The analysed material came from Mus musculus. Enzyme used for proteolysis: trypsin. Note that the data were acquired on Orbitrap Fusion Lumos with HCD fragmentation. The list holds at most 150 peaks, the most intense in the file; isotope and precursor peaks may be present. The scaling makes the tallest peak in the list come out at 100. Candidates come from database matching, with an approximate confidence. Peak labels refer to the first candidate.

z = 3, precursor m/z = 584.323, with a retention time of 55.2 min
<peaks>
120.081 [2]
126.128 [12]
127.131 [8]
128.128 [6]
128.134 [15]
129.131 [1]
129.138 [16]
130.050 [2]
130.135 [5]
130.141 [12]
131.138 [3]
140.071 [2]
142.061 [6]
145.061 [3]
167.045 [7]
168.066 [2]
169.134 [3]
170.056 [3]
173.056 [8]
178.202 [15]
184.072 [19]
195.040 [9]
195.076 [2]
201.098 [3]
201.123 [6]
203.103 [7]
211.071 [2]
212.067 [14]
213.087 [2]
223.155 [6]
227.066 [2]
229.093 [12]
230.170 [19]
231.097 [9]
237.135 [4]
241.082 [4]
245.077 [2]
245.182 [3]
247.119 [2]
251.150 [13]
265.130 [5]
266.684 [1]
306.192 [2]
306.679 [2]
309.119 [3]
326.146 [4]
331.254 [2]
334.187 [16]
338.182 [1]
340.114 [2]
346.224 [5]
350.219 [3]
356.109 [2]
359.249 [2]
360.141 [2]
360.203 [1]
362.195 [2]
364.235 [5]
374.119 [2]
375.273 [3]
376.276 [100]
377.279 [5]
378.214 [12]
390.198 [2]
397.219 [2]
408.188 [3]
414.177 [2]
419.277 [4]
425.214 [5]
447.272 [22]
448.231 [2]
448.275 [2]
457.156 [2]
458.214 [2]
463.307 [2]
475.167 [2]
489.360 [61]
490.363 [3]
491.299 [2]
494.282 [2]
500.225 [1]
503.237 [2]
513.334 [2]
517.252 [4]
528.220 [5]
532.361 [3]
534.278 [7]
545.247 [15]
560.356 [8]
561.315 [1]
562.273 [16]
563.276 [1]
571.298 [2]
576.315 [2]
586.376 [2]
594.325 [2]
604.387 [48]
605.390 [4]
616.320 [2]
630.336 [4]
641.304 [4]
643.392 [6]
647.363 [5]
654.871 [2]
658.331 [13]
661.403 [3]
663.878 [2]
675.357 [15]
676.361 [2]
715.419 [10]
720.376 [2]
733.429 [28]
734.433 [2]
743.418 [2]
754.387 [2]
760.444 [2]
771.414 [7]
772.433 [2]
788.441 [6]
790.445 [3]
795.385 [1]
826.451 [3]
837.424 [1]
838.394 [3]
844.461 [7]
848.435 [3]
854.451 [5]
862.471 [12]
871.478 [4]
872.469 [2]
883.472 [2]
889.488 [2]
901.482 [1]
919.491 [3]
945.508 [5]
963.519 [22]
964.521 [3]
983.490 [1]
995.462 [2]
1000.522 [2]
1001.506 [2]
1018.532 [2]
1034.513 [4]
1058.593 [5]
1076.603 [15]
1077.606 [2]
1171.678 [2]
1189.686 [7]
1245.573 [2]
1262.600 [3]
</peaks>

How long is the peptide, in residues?
Number of residues: 13.

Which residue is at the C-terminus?
Residue: lysine (K).

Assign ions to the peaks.
reporter ion: 126.128
reporter ion: 127.131
reporter ion: 128.128
reporter ion: 128.134
reporter ion: 129.131
reporter ion: 129.138
reporter ion: 130.135
reporter ion: 130.141
reporter ion: 131.138
a2+: 201.098
int TE-CO: 203.103
b2-NH3+: 212.067
int TE-H2O: 213.087
int HL-CO: 223.155
int ED-H2O: 227.066
b2+: 229.093
intact tag: 230.170
int TE: 231.097
int VH: 237.135
int ED: 245.077
y2++: 245.182
int HL: 251.150
b3-NH3+: 309.119
b3+: 326.146
int PVH: 334.187
b6++: 338.182
int VHL: 350.219
int EED-H2O: 356.109
y1-NH3+: 359.249
int TEE: 360.141
int HLI: 364.235
int EED: 374.119
y1+: 376.276
y1+ 13C: 377.279
a4+: 397.219
b4-NH3+: 408.188
b4+: 425.214
int PVHL: 447.272
int NPVH: 448.231
int PVHL 13C: 448.275
int TEED: 475.167
y2+: 489.360
y2+ 13C: 490.363
a5+: 534.278
b5-NH3+: 545.247
int PVHLI: 560.356
b5+: 562.273
b5+ 13C: 563.276
y3-H2O+: 586.376
y3+: 604.387
y3+ 13C: 605.390
a6+: 647.363
y9-H2O++: 654.871
b6-NH3+: 658.331
int PVHLIT: 661.403
y9++: 663.878
b6+: 675.357
b6+ 13C: 676.361
y4-H2O+: 715.419
y4+: 733.429
y4+ 13C: 734.433
a7+: 760.444
b7-NH3+: 771.414
b7+: 788.441
y5-H2O+: 844.461
y5+: 862.471
b8-H2O+: 871.478
b8-NH3+: 872.469
b8+: 889.488
y6-H2O+: 945.508
y6+: 963.519
y6+ 13C: 964.521
b9-H2O+: 1000.522
b9-NH3+: 1001.506
b9+: 1018.532
y7-H2O+: 1058.593
y7+: 1076.603
y7+ 13C: 1077.606
y8-H2O+: 1171.678
y8+: 1189.686
b11-NH3+: 1245.573
b11+: 1262.600

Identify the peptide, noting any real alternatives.
NNPVHLITEEDLK(+229.16) (99%)

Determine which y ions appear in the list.
y1, y2, y3, y4, y5, y6, y7, y8 and y9.

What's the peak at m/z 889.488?
The ion at m/z 889.488 is b8+, corresponding to the first 8 residues (NNPVHLIT), charge 1+.